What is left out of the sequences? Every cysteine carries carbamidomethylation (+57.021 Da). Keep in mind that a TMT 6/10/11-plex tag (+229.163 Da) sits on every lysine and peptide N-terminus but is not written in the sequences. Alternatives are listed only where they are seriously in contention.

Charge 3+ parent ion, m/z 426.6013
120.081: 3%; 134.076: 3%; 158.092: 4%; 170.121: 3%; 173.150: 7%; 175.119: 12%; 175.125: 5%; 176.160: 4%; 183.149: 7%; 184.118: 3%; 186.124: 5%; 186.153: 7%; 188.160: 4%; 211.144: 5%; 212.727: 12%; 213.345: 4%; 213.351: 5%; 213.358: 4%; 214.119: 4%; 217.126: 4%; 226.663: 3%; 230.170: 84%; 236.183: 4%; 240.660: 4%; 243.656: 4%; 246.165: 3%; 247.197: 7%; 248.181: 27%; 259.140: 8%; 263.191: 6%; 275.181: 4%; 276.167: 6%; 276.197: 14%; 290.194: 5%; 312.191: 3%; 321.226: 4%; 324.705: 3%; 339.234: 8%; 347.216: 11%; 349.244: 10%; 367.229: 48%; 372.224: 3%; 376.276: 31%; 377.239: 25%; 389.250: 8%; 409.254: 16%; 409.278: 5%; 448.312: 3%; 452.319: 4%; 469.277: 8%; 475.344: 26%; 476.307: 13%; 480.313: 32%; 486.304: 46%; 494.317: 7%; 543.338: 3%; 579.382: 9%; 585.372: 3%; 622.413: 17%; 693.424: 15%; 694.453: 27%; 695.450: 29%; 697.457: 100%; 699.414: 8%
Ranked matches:
  HLVNVPLTR (confidence 99%)
Monoisotopic mass: 1276.7818 Da
Intensity explained: 43%
Species: Synechococcus elongatus
Stretches of unproven order: none
What each peak is: {"158.092": "y1-NH3+", "175.119": "y1+", "184.118": "b1++", "186.124": "y3-H2O++", "230.170": "whole tag", "240.660": "b2++", "243.656": "y4++", "259.140": "y2-NH3+", "276.167": "y2+", "290.194": "b3++", "312.191": "int. PLT", "339.234": "a1+", "347.216": "b4++", "367.229": "b1+", "372.224": "y3-NH3+", "389.250": "y3+", "452.319": "a2+", "469.277": "y4-NH3+", "480.313": "b2+", "486.304": "y4+", "543.338": "b8-H2O++", "579.382": "b3+", "585.372": "y5+", "693.424": "b4+", "699.414": "y6+"}

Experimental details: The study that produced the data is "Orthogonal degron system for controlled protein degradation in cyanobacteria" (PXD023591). In terms of species, the sample is from Synechococcus elongatus PCC 7942 = FACHB-805. Recorded for this sample: strain: PCC 7942; method: TMT labelling, nanoLC-MS/MS Q Exactive HF-X, HCD DDA; mixed conditions: uninduced, 2 h induced, 4 h induced degron system (3 replicates each). Enzymatic digestion was performed using trypsin.